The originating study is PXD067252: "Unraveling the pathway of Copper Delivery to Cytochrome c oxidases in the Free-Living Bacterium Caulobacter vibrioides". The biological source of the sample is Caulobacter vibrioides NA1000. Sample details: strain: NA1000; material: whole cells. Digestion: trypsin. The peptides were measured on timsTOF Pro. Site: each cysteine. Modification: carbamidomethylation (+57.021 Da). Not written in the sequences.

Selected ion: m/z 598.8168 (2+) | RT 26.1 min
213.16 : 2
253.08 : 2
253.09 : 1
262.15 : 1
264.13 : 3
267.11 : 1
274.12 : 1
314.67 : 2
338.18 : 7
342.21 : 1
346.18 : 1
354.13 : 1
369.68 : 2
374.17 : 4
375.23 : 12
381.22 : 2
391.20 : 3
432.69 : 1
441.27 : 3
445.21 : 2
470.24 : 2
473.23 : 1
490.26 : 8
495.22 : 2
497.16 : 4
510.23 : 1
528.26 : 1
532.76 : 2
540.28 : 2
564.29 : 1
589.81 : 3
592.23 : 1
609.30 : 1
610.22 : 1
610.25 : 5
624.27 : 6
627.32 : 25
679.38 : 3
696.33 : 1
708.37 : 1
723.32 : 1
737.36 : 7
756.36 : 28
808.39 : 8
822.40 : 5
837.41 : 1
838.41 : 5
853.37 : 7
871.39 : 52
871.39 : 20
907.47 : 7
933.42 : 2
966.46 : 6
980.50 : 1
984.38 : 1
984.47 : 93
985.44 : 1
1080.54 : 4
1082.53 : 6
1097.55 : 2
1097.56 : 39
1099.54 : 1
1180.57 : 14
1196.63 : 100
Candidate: VLIDEHDISR, 99%
PTMs: none
Precursor mass error: -0.5 ppm
Matched intensity: 74%
Bond coverage: 8 of 9
Fragment matches: y2 = 262.15, y3 = 375.23, y4 = 490.26, y5 = 627.32, y6 = 756.36, y7 = 871.39, y8 = 984.47, y9 = 1097.56, b2 = 213.16, b4 = 441.27, b7 = 822.40, y4-NH3 = 473.23, y6-H2O²⁺ = 369.68, y7-H2O = 853.37, y8-H2O = 966.46, y9-NH3 = 1080.54, y9-H2O²⁺ = 540.28, parent-H2O²⁺ = 589.81, parent = 1196.63, int(HD) = 253.09, int(EH) = 267.11, int(IDEH) = 495.22
Likely also present: QYVAINGDYR/2 at m/z 599.80, with b3 = 391.20, y4 = 510.23, y5 = 624.27, y6 = 737.36, y7 = 808.39, y8 = 907.47